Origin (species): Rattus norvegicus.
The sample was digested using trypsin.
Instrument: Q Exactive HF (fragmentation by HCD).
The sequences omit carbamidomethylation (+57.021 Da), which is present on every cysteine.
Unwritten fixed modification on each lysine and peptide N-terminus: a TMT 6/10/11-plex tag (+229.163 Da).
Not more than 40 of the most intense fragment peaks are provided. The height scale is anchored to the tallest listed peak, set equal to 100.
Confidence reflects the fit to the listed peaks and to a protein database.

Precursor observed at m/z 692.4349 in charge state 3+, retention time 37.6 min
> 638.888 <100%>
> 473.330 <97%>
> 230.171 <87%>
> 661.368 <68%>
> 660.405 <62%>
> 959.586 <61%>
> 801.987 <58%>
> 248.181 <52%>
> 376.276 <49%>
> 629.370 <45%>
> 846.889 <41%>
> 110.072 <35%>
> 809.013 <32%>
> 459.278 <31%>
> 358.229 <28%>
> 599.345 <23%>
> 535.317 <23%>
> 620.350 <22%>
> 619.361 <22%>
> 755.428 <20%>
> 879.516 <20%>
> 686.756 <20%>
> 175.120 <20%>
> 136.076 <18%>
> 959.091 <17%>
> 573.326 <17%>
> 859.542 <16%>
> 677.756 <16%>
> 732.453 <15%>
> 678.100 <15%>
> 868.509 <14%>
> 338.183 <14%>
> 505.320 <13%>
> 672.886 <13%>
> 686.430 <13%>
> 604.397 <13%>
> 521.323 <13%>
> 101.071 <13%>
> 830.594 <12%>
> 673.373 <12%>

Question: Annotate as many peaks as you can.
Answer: y2 at 473.330; cleaved tag at 230.171; b10 2+ at 801.987; y1 at 376.276; y10 2+ at 809.013; b2 at 459.278; b1 at 358.229; b5 at 755.428; parent-NH3 3+ at 686.756; imm. Y at 136.076; y11 2+ at 859.542; b6 at 868.509; parent-H2O 3+ at 686.430; y6 2+ at 604.397; imm. Q at 101.071; y3 at 830.594

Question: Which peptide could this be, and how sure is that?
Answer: QTPAQLYTLKPK
Reliability: very strong

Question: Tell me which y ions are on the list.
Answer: y1, y2, y3, y6, y10 and y11.

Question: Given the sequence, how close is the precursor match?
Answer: The error is +3.4 ppm relative to the theoretical m/z of 692.4326.

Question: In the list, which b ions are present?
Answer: b1, b2, b5, b6 and b10.

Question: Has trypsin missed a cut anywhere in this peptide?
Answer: None present.